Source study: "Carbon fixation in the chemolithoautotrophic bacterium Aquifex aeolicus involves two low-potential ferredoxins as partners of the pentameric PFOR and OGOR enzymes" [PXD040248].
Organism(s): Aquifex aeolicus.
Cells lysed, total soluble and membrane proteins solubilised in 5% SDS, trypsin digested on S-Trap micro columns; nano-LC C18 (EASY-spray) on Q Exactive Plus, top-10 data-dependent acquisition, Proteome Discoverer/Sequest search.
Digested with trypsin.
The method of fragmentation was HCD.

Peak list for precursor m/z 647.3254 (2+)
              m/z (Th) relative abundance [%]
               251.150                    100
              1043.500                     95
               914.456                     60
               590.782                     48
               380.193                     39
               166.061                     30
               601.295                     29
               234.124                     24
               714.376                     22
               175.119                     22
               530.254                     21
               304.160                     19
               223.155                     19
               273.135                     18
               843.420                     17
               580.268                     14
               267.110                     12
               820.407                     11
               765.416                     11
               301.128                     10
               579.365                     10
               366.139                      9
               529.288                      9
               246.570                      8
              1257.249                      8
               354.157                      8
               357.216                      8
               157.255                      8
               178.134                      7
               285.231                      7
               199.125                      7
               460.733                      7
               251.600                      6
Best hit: LHEAELAPEER, probability 0.99
Modifications: none
Elemental formula: C55H88N16O20
Calculated monoisotopic mass: 1292.6361 Da
Error: +0.1 ppm
Share of listed intensity explained: 72%
Protein match: Ribosome hibernation promoting factor (hpf, O67537)
Organism: Aquifex aeolicus
Stretches of unproven order: P8-E9
Fragment annotation:
y1+ 175.119
a2+ 223.155
b2+ 251.150
HE internal 267.110
y2+ 304.160
b3+ 380.193
y4+ 530.254
b5+ 580.268
y10++ 590.782
y5+ 601.295
y6+ 714.376
y7+ 843.420
y8+ 914.456
y9+ 1043.500